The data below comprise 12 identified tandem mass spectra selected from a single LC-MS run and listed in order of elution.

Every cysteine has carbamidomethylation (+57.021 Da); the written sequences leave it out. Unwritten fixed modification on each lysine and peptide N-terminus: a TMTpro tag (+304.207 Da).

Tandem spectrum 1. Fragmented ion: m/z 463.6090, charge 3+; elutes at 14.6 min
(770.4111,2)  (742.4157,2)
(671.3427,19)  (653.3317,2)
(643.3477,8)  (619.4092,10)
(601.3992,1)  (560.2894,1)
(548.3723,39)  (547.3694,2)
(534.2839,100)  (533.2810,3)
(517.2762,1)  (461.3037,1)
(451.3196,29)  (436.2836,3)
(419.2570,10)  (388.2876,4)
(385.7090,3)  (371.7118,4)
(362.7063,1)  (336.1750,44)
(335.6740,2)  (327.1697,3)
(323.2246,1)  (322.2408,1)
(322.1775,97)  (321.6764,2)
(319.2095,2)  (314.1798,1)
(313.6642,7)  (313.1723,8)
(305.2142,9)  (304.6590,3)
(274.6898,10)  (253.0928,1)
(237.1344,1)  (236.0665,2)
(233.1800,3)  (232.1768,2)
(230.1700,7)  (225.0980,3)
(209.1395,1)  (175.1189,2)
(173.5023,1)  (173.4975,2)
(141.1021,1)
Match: NDHVAPK
Confidence: 0.99
Ions assigned: int. HV-CO = 209.1395 | int. DH-CO = 225.0980 | int. HV = 237.1344 | int. DH = 253.0928 | y2++ = 274.6898 | whole tag = 305.2142 | b3-H2O++ = 327.1697 | b3++ = 336.1750 | b4++ = 385.7090 | b1 = 419.2570 | y1 = 451.3196 | b2 = 534.2839 | y2 = 548.3723 | y3-H2O = 601.3992 | y3 = 619.4092 | a3 = 643.3477 | b3-H2O = 653.3317 | b3 = 671.3427 | a4 = 742.4157 | b4 = 770.4111

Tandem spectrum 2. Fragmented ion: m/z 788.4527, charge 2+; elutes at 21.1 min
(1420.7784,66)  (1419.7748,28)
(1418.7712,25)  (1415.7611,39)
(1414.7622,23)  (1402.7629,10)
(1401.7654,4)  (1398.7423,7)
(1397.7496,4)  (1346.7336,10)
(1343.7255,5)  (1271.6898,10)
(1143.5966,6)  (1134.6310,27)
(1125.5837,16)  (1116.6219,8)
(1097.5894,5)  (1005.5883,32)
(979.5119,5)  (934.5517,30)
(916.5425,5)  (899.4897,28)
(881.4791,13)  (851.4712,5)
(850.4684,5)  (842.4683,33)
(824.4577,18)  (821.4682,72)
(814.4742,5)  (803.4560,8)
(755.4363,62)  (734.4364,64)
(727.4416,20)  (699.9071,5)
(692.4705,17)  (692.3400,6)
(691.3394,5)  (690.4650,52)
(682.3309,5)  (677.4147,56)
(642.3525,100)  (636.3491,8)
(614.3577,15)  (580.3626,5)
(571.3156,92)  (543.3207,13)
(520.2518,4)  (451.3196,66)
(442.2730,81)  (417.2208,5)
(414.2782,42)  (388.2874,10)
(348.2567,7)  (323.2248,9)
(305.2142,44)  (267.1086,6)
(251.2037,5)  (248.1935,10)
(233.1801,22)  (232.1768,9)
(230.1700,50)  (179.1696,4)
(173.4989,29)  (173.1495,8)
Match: HEALSGPEK
Confidence: 0.99
Ions assigned: whole tag = 305.2142 | a1 = 414.2782 | b1 = 442.2730 | y1 = 451.3196 | a2 = 543.3207 | b2 = 571.3156 | y2 = 580.3626 | a3 = 614.3577 | b3 = 642.3525 | y3 = 677.4147 | a4 = 727.4416 | y4 = 734.4364 | b4 = 755.4363 | y5-H2O = 803.4560 | a5 = 814.4742 | y5 = 821.4682 | b5-H2O = 824.4577 | b5 = 842.4683 | b6-H2O = 881.4791 | b6 = 899.4897 | y6-H2O = 916.5425 | y6 = 934.5517 | y7 = 1005.5883 | a8 = 1097.5894 | y8-H2O = 1116.6219 | b8 = 1125.5837 | y8 = 1134.6310

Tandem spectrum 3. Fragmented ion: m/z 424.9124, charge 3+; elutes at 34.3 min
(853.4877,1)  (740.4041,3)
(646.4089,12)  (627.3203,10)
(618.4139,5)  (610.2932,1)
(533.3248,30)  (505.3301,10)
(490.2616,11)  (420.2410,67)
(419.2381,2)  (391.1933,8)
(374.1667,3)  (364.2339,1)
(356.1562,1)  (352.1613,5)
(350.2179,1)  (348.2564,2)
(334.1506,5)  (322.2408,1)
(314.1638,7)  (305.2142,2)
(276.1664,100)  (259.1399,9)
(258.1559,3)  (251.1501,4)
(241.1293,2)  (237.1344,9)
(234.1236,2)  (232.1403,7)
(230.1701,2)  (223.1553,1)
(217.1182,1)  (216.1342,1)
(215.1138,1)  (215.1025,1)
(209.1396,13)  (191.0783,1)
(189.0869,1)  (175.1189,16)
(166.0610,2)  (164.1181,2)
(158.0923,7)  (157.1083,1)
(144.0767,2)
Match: DLLHVDTR
Confidence: 0.99
Ions assigned: y1-H2O = 157.1083 | y1-NH3 = 158.0923 | y1 = 175.1189 | int. HV-CO = 209.1396 | int. VD = 215.1025 | int. LH-CO = 223.1553 | int. HV = 237.1344 | int. LH = 251.1501 | y2-H2O = 258.1559 | y2-NH3 = 259.1399 | y2 = 276.1664 | whole tag = 305.2142 | y5++ = 314.1638 | int. LHV = 350.2179 | int. HVD = 352.1613 | int. LLH = 364.2339 | y3-NH3 = 374.1667 | y3 = 391.1933 | parent-NH3+++ = 419.2381 | b1 = 420.2410 | y4 = 490.2616 | a2 = 505.3301 | b2 = 533.3248 | y5-NH3 = 610.2932 | a3 = 618.4139 | y5 = 627.3203 | b3 = 646.4089 | y6 = 740.4041 | y7 = 853.4877

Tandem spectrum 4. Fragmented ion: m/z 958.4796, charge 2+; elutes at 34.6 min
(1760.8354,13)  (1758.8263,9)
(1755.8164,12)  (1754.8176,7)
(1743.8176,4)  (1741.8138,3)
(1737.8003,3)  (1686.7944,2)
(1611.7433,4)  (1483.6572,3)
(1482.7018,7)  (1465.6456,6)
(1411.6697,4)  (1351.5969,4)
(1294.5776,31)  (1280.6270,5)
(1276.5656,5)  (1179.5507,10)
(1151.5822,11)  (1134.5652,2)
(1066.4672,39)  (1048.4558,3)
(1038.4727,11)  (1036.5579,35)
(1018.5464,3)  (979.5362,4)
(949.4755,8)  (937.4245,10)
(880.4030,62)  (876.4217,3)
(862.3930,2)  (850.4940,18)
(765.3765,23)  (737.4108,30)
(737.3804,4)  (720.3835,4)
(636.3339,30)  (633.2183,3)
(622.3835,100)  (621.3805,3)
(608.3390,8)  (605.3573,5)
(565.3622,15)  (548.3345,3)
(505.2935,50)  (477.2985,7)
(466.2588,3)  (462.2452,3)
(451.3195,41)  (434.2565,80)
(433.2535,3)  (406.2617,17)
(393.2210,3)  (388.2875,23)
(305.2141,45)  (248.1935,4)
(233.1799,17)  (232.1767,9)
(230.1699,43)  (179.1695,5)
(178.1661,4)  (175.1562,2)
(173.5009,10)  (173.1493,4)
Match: EAMEDGEIDGNK
Confidence: 0.99
Ions assigned: whole tag = 305.2141 | a1 = 406.2617 | b1 = 434.2565 | y1 = 451.3195 | a2 = 477.2985 | b2 = 505.2935 | y2-NH3 = 548.3345 | y2 = 565.3622 | y3-NH3 = 605.3573 | a3 = 608.3390 | y3 = 622.3835 | b3 = 636.3339 | y4-NH3 = 720.3835 | a4 = 737.3804 | y4 = 737.4108 | b4 = 765.3765 | y5 = 850.4940 | b5-H2O = 862.3930 | b5 = 880.4030 | b6 = 937.4245 | parent-H2O++ = 949.4755 | y6 = 979.5362 | y7-H2O = 1018.5464 | y7 = 1036.5579 | a7 = 1038.4727 | b7-H2O = 1048.4558 | b7 = 1066.4672 | y8-NH3 = 1134.5652 | y8 = 1151.5822 | b8 = 1179.5507 | b9-H2O = 1276.5656 | y9 = 1280.6270 | b9 = 1294.5776 | b10 = 1351.5969 | y10 = 1411.6697 | b11 = 1465.6456 | y11 = 1482.7018

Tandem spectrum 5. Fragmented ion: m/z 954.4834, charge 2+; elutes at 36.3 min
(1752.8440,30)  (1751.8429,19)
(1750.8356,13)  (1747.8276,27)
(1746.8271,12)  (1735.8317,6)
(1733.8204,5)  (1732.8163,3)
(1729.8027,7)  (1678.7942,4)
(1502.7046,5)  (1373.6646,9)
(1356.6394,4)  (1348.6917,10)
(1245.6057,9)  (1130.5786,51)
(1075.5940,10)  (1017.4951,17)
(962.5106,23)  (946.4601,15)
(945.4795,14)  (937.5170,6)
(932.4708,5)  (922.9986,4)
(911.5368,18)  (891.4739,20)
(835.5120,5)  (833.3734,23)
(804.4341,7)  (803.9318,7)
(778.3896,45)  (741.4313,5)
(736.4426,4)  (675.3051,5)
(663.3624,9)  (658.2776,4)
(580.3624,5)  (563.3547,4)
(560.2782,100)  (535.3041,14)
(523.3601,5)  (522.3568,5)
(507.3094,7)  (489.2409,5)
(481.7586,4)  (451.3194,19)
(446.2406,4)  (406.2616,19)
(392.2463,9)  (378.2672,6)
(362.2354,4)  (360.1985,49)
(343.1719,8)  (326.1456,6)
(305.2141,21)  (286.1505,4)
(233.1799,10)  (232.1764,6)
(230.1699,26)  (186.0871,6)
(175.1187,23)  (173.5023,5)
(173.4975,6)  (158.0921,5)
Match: TEQDLALGTDAEGQR
Confidence: 0.99
Ions assigned: y1-NH3 = 158.0921 | y1 = 175.1187 | int. GQ = 186.0871 | y2-NH3 = 286.1505 | whole tag = 305.2141 | y3-NH3 = 343.1719 | y3 = 360.1985 | a1 = 378.2672 | b1 = 406.2616 | y4 = 489.2409 | a2 = 507.3094 | b2 = 535.3041 | y5 = 560.2782 | y6-NH3 = 658.2776 | b3 = 663.3624 | y6 = 675.3051 | b4 = 778.3896 | y8 = 833.3734 | b5 = 891.4739 | parent-H2O++ = 945.4795 | y9 = 946.4601 | b6 = 962.5106 | y10 = 1017.4951 | b7 = 1075.5940 | y11 = 1130.5786 | y12 = 1245.6057 | b10 = 1348.6917 | y13-NH3 = 1356.6394 | y13 = 1373.6646 | y14 = 1502.7046

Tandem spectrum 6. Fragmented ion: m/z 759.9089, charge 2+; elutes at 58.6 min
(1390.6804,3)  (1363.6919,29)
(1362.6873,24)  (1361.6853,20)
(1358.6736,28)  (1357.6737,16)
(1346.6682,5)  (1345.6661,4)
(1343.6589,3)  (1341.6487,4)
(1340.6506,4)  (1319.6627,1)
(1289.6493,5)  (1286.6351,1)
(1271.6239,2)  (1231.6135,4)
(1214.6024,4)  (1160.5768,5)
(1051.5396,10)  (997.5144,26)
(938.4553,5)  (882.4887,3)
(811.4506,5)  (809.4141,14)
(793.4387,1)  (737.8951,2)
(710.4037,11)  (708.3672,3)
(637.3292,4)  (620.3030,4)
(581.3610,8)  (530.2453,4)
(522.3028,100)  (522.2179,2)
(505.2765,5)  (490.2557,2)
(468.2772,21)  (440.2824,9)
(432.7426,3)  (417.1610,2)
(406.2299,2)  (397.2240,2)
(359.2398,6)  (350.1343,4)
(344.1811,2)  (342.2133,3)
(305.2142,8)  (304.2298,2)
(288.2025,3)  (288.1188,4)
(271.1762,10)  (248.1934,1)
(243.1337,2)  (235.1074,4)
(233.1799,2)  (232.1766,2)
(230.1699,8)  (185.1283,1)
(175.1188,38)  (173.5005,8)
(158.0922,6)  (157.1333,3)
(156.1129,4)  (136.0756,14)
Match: YLETADYAIR
Confidence: 0.99
Ions assigned: imm(Y) = 136.0756 | int. AI-CO = 157.1333 | y1-NH3 = 158.0922 | y1 = 175.1188 | int. AI = 185.1283 | int. YA = 235.1074 | int. LE = 243.1337 | y2-NH3 = 271.1762 | int. TAD = 288.1188 | y2 = 288.2025 | whole tag = 305.2142 | y3-NH3 = 342.2133 | int. LET = 344.1811 | int. ADY = 350.1343 | y3 = 359.2398 | int. ETAD = 417.1610 | a1 = 440.2824 | b1 = 468.2772 | y4-NH3 = 505.2765 | y4 = 522.3028 | b2 = 581.3610 | y5-NH3 = 620.3030 | y5 = 637.3292 | y6 = 708.3672 | b3 = 710.4037 | b4-H2O = 793.4387 | y7 = 809.4141 | b4 = 811.4506 | b5 = 882.4887 | y8 = 938.4553 | b6 = 997.5144 | y9 = 1051.5396 | b7 = 1160.5768 | b8 = 1231.6135

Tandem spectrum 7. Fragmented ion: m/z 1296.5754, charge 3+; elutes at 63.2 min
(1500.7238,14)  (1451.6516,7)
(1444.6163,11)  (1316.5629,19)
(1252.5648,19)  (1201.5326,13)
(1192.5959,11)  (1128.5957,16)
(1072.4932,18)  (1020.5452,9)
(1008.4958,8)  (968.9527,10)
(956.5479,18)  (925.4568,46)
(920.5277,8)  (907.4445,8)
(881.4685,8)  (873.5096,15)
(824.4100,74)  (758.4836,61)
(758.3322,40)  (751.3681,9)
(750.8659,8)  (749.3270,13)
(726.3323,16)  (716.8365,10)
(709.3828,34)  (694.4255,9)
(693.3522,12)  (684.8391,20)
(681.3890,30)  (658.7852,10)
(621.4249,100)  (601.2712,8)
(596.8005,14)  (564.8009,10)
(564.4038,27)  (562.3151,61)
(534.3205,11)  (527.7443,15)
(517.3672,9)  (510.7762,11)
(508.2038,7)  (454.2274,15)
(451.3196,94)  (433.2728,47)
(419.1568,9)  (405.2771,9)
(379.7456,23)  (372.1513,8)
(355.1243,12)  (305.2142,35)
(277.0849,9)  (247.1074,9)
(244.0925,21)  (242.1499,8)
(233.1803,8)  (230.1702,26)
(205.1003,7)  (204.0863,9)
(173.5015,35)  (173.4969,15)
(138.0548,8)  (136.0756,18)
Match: QEFDTM(+15.99)EDQAGDYTMLQDQEGDM(+15.99)DHGLK
Confidence: 0.99
Ions assigned: imm(Y) = 136.0756 | int. LQ = 242.1499 | int. DQ = 244.0925 | int. M(+15.99)E = 277.0849 | whole tag = 305.2142 | int. QDQ = 372.1513 | y4++ = 379.7456 | a1 = 405.2771 | b1 = 433.2728 | y1 = 451.3196 | y6++ = 510.7762 | a2 = 534.3205 | b2 = 562.3151 | y2 = 564.4038 | y8-CH4SO++ = 564.8009 | y8++ = 596.8005 | y3 = 621.4249 | a3 = 681.3890 | b3 = 709.3828 | y10-NH3++ = 716.8365 | y4 = 758.4836 | b4 = 824.4100 | y5 = 873.5096 | b5-H2O = 907.4445 | b5 = 925.4568 | y6-CH4SO = 956.5479 | y14++ = 968.9527 | b6-CH4SO = 1008.4958 | y6 = 1020.5452 | b6 = 1072.4932 | y8-CH4SO = 1128.5957 | y8 = 1192.5959 | b7 = 1201.5326 | b8-CH4SO = 1252.5648 | b8 = 1316.5629 | b9 = 1444.6163 | b10-CH4SO = 1451.6516 | y11-CH4SO = 1500.7238

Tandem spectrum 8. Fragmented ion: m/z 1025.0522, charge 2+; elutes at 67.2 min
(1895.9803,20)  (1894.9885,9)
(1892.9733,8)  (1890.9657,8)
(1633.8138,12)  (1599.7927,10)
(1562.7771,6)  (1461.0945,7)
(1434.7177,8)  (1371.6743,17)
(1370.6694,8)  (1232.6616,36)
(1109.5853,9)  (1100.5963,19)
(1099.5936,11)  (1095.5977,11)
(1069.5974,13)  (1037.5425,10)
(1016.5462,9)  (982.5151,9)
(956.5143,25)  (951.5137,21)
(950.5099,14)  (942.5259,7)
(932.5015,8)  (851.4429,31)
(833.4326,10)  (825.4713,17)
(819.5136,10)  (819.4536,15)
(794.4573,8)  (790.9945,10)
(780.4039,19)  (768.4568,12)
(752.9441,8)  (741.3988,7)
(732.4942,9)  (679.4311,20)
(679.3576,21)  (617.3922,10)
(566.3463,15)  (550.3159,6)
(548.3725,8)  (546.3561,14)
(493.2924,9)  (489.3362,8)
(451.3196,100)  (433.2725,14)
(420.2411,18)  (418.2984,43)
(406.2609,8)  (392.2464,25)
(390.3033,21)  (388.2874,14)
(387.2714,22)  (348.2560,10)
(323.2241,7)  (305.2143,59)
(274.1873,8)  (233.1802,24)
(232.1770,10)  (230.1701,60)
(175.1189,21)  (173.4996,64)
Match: STGETAVSAFDIDK
Confidence: 0.99
Ions assigned: whole tag = 305.2143 | b1 = 392.2464 | y1 = 451.3196 | b2 = 493.2924 | b3 = 550.3159 | y2 = 566.3463 | b4 = 679.3576 | y3 = 679.4311 | y11-H2O++ = 741.3988 | b5 = 780.4039 | y4 = 794.4573 | b6-H2O = 833.4326 | b6 = 851.4429 | b7-H2O = 932.5015 | b7 = 950.5099 | parent-NH3++ = 1016.5462 | b8 = 1037.5425 | y7 = 1099.5936 | b11 = 1370.6694

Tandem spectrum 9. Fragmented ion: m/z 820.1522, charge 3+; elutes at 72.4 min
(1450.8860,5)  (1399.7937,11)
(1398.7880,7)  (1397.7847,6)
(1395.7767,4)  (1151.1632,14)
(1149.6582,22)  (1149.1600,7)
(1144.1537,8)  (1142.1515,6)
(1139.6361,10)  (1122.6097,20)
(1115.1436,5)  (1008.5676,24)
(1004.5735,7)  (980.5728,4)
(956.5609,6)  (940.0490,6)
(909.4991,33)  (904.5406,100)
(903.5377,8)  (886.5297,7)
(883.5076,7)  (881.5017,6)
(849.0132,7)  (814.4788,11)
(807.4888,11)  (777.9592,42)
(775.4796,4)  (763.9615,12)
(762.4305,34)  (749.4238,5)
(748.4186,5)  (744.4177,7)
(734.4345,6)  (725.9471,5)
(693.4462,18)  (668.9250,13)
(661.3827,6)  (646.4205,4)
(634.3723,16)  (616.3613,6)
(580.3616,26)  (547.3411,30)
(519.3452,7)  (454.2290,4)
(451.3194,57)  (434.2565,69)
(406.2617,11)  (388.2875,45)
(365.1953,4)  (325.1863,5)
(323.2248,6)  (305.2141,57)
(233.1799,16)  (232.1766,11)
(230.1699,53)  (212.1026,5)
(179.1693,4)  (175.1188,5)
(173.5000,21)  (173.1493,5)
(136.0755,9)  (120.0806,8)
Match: EISQFVNKPNLEK
Confidence: 0.99
Ions assigned: imm(F) = 120.0806 | int. PN = 212.1026 | whole tag = 305.2141 | int. PNL = 325.1863 | a1 = 406.2617 | b1 = 434.2565 | y1 = 451.3194 | int. PNLE = 454.2290 | a2 = 519.3452 | b2 = 547.3411 | y2 = 580.3616 | b3-H2O = 616.3613 | b3 = 634.3723 | int. VNK = 646.4205 | y6++ = 668.9250 | y3 = 693.4462 | y7++ = 725.9471 | a4 = 734.4345 | b4-H2O = 744.4177 | b4 = 762.4305 | y8++ = 775.4796 | b8++ = 777.9592 | y4 = 807.4888 | parent-NH3+++ = 814.4788 | y9++ = 849.0132 | a5 = 881.5017 | b10++ = 883.5076 | y5-H2O = 886.5297 | y5 = 904.5406 | b5 = 909.4991 | b11++ = 940.0490 | y11++ = 956.5609 | a6 = 980.5728 | b12++ = 1004.5735 | b6 = 1008.5676 | b7 = 1122.6097 | y7 = 1450.8860

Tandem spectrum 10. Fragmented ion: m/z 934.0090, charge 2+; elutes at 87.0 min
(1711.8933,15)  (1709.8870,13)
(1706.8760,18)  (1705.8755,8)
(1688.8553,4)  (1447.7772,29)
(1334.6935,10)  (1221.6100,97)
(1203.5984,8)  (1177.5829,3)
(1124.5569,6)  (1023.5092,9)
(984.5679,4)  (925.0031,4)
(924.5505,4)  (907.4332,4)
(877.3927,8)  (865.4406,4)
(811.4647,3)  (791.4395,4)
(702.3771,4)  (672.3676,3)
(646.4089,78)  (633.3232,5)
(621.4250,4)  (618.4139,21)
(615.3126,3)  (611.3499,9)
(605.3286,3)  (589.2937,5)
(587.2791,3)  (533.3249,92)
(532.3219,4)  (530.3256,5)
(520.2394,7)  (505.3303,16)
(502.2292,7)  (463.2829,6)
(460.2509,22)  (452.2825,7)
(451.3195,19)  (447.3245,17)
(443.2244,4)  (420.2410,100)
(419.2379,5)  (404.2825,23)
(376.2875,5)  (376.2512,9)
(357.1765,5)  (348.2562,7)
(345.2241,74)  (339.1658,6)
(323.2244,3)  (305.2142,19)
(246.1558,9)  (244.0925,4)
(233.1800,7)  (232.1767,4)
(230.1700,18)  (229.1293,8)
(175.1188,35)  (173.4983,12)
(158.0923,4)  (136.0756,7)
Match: DLIPTGTYIEDVAR
Confidence: 0.99
Ions assigned: imm(Y) = 136.0756 | y1-NH3 = 158.0923 | y1 = 175.1188 | y2-NH3 = 229.1293 | y2 = 246.1558 | whole tag = 305.2142 | y3 = 345.2241 | int. PTGT = 357.1765 | b1 = 420.2410 | y4-NH3 = 443.2244 | y4 = 460.2509 | a2 = 505.3303 | int. PTGTY = 520.2394 | b2 = 533.3249 | y5 = 589.2937 | a3 = 618.4139 | int. PTGTYI = 633.3232 | b3 = 646.4089 | y6 = 702.3771 | y7 = 865.4406 | parent-H2O++ = 925.0031 | b7-H2O = 984.5679 | y9 = 1023.5092 | y10 = 1124.5569 | y11-H2O = 1203.5984 | y11 = 1221.6100 | y12 = 1334.6935 | y13 = 1447.7772

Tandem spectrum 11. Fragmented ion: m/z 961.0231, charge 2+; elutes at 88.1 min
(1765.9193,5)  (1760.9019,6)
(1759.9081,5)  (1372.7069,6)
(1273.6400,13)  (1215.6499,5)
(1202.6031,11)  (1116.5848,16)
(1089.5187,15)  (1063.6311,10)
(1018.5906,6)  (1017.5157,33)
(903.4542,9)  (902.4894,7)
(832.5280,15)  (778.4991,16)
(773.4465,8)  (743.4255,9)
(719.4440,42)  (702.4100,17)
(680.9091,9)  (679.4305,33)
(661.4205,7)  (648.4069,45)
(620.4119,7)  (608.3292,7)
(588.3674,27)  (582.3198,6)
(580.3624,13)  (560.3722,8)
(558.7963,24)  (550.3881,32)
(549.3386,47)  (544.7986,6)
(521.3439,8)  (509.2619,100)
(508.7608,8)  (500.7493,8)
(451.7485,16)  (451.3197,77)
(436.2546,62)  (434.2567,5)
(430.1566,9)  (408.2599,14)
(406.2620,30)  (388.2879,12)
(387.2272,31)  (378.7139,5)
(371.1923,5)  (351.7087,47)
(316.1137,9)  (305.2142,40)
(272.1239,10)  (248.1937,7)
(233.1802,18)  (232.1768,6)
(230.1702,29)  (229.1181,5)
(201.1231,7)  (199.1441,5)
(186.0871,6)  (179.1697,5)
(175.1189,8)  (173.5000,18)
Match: MLVALGECYEK
Confidence: 0.99
Ions assigned: whole tag = 305.2142 | int. ALGE = 371.1923 | a1 = 408.2599 | b1 = 436.2546 | y1 = 451.3197 | a2 = 521.3439 | b2 = 549.3386 | y2 = 580.3624 | a3 = 620.4119 | b3 = 648.4069 | b4 = 719.4440 | y3 = 743.4255 | b5 = 832.5280 | y4 = 903.4542 | b7 = 1018.5906 | y6 = 1089.5187 | y7 = 1202.6031 | y8 = 1273.6400 | y9 = 1372.7069

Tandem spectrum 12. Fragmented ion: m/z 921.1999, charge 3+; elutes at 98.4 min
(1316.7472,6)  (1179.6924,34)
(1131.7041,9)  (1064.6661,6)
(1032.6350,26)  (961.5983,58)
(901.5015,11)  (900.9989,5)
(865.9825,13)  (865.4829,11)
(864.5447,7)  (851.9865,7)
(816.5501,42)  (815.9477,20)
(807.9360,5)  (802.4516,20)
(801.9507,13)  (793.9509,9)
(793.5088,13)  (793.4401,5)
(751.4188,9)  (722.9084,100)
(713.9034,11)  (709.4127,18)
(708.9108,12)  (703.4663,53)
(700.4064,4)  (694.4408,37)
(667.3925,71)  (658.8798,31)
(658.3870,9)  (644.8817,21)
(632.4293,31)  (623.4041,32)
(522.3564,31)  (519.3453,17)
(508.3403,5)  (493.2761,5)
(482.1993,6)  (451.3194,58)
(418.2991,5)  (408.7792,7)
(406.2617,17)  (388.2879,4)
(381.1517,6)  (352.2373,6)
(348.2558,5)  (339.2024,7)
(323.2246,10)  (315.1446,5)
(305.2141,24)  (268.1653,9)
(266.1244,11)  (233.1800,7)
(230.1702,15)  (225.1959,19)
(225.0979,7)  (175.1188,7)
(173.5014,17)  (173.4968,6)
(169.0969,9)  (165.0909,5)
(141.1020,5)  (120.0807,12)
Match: TLLALFTDHQWVAPAVATAK
Confidence: 0.99
Ions assigned: imm(F) = 120.0807 | int. AP-CO = 141.1020 | int. AP = 169.0969 | int. HQ = 266.1244 | int. VAP = 268.1653 | whole tag = 305.2141 | int. QW = 315.1446 | int. VAPA = 339.2024 | int. DHQ = 381.1517 | b1 = 406.2617 | y1 = 451.3194 | int. TDHQ = 482.1993 | b2 = 519.3453 | y2 = 522.3564 | y3 = 623.4041 | b3 = 632.4293 | b9++ = 658.8798 | y4 = 694.4408 | b4 = 703.4663 | b10-H2O++ = 713.9034 | b10++ = 722.9084 | y5 = 793.5088 | b11++ = 815.9477 | b5 = 816.5501 | y6 = 864.5447 | b12++ = 865.4829 | b12++ M+1 = 865.9825 | b13++ = 900.9989 | b13++ M+1 = 901.5015 | y7 = 961.5983 | y8 = 1032.6350 | b7 = 1064.6661 | y9 = 1131.7041 | b8 = 1179.6924 | b9 = 1316.7472

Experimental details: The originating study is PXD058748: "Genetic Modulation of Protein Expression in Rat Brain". The specimen is from Rattus norvegicus. Brain proteomes of two parental rat strains and 29 HXB/BXH recombinant inbred strains were profiled by TMT-based proteomics to map genetic regulation of protein expression. Runs are fractions of pooled TMT-labelled samples, so individual strains are mixed within each run. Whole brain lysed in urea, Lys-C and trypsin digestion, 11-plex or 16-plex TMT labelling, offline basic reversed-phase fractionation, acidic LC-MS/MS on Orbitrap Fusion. The proteins underwent trypsin digestion. Fragmentation was carried out by HCD, with Orbitrap Fusion as the instrument.